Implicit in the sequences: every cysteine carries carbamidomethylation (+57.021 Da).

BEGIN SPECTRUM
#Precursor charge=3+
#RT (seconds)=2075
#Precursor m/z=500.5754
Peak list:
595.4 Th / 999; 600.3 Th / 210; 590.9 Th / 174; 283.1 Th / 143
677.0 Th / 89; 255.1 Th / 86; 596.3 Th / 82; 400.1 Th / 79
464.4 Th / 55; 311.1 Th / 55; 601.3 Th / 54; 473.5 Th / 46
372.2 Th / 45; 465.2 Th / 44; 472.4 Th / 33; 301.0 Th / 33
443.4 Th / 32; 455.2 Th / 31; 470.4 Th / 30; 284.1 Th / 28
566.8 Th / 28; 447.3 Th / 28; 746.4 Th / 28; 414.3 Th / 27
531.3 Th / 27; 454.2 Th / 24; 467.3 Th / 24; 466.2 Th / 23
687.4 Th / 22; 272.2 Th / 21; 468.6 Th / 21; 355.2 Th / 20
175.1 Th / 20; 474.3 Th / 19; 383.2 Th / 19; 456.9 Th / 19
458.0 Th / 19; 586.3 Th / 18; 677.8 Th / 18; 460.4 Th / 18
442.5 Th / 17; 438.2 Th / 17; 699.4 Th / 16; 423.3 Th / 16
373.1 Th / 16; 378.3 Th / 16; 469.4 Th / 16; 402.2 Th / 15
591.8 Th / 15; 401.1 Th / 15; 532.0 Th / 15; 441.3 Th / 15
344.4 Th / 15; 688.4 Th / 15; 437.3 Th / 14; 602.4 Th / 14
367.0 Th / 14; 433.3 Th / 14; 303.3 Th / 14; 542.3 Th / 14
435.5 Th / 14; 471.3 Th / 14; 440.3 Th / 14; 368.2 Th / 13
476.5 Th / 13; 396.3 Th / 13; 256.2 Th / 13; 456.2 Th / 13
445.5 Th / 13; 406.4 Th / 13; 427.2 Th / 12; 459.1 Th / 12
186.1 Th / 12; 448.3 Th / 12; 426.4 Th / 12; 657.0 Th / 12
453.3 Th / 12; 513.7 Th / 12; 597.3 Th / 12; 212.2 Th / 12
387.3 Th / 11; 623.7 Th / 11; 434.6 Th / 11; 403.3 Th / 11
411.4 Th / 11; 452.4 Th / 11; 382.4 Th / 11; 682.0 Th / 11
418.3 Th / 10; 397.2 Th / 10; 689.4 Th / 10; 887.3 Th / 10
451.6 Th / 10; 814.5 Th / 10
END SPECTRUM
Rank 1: FYGADAGATDVEKR (0.99)
Modifications: none; Formula: C65H98N18O23; Calculated mass: 1498.7052 Da; Precursor mass error: -0.6 ppm; Intensity explained: 38%; Bond coverage: 3 of 13; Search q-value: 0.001; From protein: Cytochrome P450 (TCDM_06603, V5AWA4); Precursor neutral mass: 1498.704 Da
Annotated peaks:
283.1,a2
311.1,b2
414.3,y3-18
566.8,y11^2+
595.4,y12^2+
677.0,y13^2+

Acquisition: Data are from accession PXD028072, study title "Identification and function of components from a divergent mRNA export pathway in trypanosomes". This sample is of Trypanosoma cruzi Dm28c origin. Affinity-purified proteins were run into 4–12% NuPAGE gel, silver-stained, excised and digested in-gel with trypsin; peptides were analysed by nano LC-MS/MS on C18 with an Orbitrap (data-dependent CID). Proteins were digested with trypsin. Mass spectrometer: LTQ Orbitrap XL ETD. Low-resolution MS/MS; allow 0.5 m/z on fragment masses.